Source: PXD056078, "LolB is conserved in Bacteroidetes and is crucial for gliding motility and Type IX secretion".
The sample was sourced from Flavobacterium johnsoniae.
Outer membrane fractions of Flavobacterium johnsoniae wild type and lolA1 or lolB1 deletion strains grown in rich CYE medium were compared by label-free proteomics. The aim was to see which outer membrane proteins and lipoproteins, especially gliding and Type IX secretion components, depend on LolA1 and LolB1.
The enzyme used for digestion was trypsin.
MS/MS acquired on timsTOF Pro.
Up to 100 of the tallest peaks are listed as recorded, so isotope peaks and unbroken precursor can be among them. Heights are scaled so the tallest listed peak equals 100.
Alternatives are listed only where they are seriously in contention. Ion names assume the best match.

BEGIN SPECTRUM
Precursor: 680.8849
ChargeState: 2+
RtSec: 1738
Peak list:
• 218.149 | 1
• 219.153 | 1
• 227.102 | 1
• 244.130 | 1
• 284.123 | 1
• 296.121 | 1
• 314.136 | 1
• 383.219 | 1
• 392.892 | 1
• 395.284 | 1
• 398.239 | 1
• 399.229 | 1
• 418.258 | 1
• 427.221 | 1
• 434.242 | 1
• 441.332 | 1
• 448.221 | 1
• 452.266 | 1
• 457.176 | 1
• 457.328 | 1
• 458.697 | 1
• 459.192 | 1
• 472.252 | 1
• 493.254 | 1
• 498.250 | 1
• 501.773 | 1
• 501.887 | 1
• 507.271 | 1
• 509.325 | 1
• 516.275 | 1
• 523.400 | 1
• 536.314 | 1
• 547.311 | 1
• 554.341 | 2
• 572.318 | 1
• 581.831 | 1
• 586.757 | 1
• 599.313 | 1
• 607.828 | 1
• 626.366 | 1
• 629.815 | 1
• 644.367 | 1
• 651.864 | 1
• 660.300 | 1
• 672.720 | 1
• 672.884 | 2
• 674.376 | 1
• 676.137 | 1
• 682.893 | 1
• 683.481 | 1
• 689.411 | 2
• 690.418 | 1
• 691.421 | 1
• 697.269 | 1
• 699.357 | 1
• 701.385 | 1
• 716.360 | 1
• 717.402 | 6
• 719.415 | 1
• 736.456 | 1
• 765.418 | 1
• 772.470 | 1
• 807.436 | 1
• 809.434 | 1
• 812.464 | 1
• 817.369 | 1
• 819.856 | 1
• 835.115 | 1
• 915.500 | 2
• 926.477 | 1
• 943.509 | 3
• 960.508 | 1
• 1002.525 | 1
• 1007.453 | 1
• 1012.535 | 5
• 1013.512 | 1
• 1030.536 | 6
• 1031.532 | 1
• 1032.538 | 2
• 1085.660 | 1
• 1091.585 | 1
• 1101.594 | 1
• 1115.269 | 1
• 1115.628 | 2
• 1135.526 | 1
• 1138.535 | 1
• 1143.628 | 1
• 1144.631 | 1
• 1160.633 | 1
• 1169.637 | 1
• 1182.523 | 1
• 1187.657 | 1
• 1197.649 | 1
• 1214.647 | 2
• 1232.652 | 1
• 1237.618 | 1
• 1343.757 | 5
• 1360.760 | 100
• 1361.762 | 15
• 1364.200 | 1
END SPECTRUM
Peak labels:
y(2) +AK 218.149
y(4) +SI 418.258
y(5) +E 547.311
y(6) +P 644.367
y(7) +Y 807.436
y(10) +GLN 1091.585
b(5) 554.341
b(6) +Y 717.402
b(8) +PE 943.509
b(8)++ 472.252
b(9) +S 1030.536
b(10) +I 1143.628
b(10)++ 572.318
b(11) +A 1214.647
b(11)++ 607.828
y(11)-NH3 1187.657
b(8)-NH3 926.477
b(9)-H2O 1012.535
b(9)-NH3 1013.512
b(11)-NH3 1197.649
b(11)-NH3++ 599.313
a(6) 689.411
a(10) 1115.628
prec 1360.760
y(2) isotope 219.153
a(6) isotope 690.418
a(6) 2nd isotope 691.421
b(9) isotope 1031.532
b(10) isotope 1144.631
prec isotope 1361.762
Interpretation: RIGLNYPESIAK
Estimated confidence: 99%
Mods: none | Elemental formula: C61H101N17O18 | Monoisotopic mass: 1359.7510 Da | Cleavages seen: 8 of 11 | Precursor neutral mass: 1359.755 Da | Order taken from the database: R1-I2, G3-N5